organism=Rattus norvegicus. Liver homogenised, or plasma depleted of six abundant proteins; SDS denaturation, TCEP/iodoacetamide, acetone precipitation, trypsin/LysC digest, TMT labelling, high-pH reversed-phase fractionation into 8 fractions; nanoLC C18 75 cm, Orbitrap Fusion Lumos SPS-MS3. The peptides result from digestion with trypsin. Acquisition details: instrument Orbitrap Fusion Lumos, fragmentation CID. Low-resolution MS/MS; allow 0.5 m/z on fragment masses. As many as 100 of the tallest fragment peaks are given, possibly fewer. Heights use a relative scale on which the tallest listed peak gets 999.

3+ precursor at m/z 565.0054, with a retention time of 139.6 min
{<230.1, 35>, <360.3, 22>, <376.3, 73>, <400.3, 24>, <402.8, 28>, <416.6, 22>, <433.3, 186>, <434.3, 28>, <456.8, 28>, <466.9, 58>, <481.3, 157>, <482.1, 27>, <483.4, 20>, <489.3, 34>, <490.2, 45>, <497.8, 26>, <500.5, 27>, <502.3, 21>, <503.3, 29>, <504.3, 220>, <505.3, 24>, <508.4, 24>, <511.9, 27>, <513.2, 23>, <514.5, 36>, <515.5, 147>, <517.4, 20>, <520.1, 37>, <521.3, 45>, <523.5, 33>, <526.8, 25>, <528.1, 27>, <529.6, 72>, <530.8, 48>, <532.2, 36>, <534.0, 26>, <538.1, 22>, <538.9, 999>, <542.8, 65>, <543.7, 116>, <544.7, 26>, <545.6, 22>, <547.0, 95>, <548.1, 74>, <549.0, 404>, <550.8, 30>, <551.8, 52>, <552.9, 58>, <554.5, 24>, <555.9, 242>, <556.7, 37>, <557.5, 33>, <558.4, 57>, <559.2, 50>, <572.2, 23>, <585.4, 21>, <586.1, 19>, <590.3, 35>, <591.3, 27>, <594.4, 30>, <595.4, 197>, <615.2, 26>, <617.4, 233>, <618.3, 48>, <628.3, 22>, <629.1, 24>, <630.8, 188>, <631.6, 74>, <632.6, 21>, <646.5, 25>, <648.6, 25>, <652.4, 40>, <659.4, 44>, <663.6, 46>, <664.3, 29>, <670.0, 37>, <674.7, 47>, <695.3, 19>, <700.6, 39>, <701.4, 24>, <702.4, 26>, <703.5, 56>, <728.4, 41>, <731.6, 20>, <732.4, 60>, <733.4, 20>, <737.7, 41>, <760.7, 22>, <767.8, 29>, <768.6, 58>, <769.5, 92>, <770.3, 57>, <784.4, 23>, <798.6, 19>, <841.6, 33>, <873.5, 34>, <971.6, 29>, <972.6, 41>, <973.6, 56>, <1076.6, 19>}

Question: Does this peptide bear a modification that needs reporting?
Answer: Yes, a TMT 6/10/11-plex tag on the N-terminus and a TMT 6/10/11-plex tag on K11.

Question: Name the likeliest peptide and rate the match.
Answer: (tmt)-RYLGIEDLAGK(tmt) (confidence 99%)

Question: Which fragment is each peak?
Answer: [(376.3, "y1"), (433.3, "y2"), (434.3, "y2 isotope"), (481.3, "b6^2+"), (504.3, "y3"), (505.3, "y3 isotope"), (521.3, "a2"), (538.9, "b7^2+"), (595.4, "b8^2+"), (617.4, "y4"), (618.3, "y4 isotope"), (630.8, "b9^2+"), (732.4, "y5"), (733.4, "y5 isotope"), (1076.6, "b7")]